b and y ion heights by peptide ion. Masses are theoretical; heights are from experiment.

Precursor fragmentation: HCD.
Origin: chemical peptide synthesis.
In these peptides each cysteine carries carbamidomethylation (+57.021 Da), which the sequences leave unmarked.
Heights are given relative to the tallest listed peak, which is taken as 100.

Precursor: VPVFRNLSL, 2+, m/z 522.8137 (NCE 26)
132.10,5 <y1>
197.13,15 <b2>
219.13,8 <y2>
296.20,3 <b3>
413.75,3 <b7 2+>
424.75,2 <y7 2+>
443.27,2 <b4>
457.27,7 <b8 2+>
473.28,100 <y8 2+>
602.36,3 <y5>
713.41,1 <b6>
749.43,22 <y6>
826.49,6 <b7>
848.50,28 <y7>
913.53,4 <b8>
945.55,22 <y8>

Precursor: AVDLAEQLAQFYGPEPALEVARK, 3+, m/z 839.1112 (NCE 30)
147.11,6 <y1>
171.11,39 <b2>
286.14,100 <b3>
303.21,6 <y2>
374.25,6 <y3>
399.22,17 <b4>
442.27,24 <y8 2+>
470.26,12 <b5>
473.32,10 <y4>
506.79,2 <y9 2+>
555.32,15 <y10 2+>
583.83,20 <y11 2+>
599.30,7 <b6>
602.36,13 <y5>
665.36,19 <y12 2+>
715.45,7 <y6>
727.36,8 <b7>
738.90,15 <y13 2+>
786.48,5 <y7>
802.93,8 <y14 2+>
838.44,35 <y15 2+>
840.45,14 <b8>
883.54,54 <y8>
894.99,14 <y16 2+>
911.48,6 <b9>
959.02,14 <y17 2+>
1012.58,4 <y9>
1023.54,25 <y18 2+>
1039.54,5 <b10>
1059.05,30 <y19 2+>
1109.63,25 <y10>
1115.60,9 <y20 2+>
1166.65,49 <y11>
1173.11,29 <y21 2+>
1186.61,3 <b11>
1329.72,27 <y12>
1476.78,15 <y13>
1604.84,7 <y14>
1675.88,5 <y15>

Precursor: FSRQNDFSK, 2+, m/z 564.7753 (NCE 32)
147.11,39 <y1>
234.14,48 <y2>
235.11,7 <b2>
317.16,1 <b5 2+>
374.67,18 <b6 2+>
381.21,33 <y3>
391.21,6 <b3>
447.73,1 <y7 2+>
448.21,3 <b7 2+>
491.24,6 <y8 2+>
491.72,5 <b8 2+>
496.24,3 <y4>
519.27,3 <b4>
610.28,2 <y5>
633.31,6 <b5>
738.34,2 <y6>
748.34,100 <b6>
894.44,2 <y7>
895.41,31 <b7>
981.47,2 <y8>
982.44,23 <b8>

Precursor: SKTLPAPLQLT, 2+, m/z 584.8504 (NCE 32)
120.07,29 <y1>
216.13,25 <b2>
233.15,40 <y2>
299.68,2 <b6 2+>
317.18,12 <b3>
348.21,38 <b7 2+>
361.21,9 <y3>
404.75,8 <b8 2+>
430.27,44 <b4>
468.78,10 <b9 2+>
474.29,2 <y4>
525.32,4 <b10 2+>
527.32,7 <b5>
571.34,37 <y5>
598.36,69 <b6>
642.38,9 <y6>
695.41,4 <b7>
739.43,32 <y7>
808.49,41 <b8>
852.52,2 <y8>
936.55,100 <b9>
1049.64,8 <b10>

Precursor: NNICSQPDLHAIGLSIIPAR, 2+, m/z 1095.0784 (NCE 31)
175.12,8 <y1>
229.09,51 <b2>
342.18,45 <b3>
343.21,47 <y3>
456.29,9 <y4>
656.41,12 <y6>
717.30,9 <b6>
736.93,11 <y14 2+>
826.51,58 <y8>
924.49,15 <y17 2+>
939.60,13 <y9>
981.04,12 <y18 2+>
1010.64,45 <y10>
1147.69,42 <y11>
1250.56,14 <b11>
1260.78,24 <y12>
1363.64,11 <b12>
1472.86,100 <y14>
1533.75,10 <b14>

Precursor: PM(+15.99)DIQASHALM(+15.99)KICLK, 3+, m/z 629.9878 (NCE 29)
147.11,56 <y1>
245.10,42 <b2>
260.20,14 <y2>
360.12,19 <b3>
420.23,22 <y3>
448.70,37 <b8 2+>
473.21,19 <b4>
484.22,40 <b9 2+>
496.79,12 <y8 2+>
533.31,20 <y4>
540.76,16 <b10 2+>
565.31,15 <y9 2+>
614.28,19 <b11 2+>
644.35,21 <y11 2+>
661.41,13 <y5>
678.33,16 <b12 2+>
708.38,33 <y12 2+>
734.87,10 <b13 2+>
764.92,43 <y13 2+>
808.44,18 <y6>
814.88,12 <b14 2+>
822.43,100 <y14 2+>
871.43,9 <b15 2+>
895.95,57 <y15 2+>
921.53,23 <y7>
992.56,26 <y8>

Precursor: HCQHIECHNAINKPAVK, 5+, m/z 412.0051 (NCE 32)
147.11,70 <y1>
207.64,51 <y4 2+>
246.18,38 <y2>
282.11,18 <b4 2+>
298.10,26 <b2>
317.22,36 <y3>
328.71,8 <y6 2+>
338.65,11 <b5 2+>
368.15,18 <b8 3+>
403.17,15 <b6 2+>
406.16,100 <b9 3+>
414.27,96 <y4>
426.16,17 <b3>
429.84,58 <b10 3+>
483.19,11 <b7 2+>
542.37,10 <y5>
551.72,19 <b8 2+>
563.21,28 <b4>
608.74,41 <b9 2+>
644.26,36 <b10 2+>
656.41,20 <y6>
690.86,9 <y12 2+>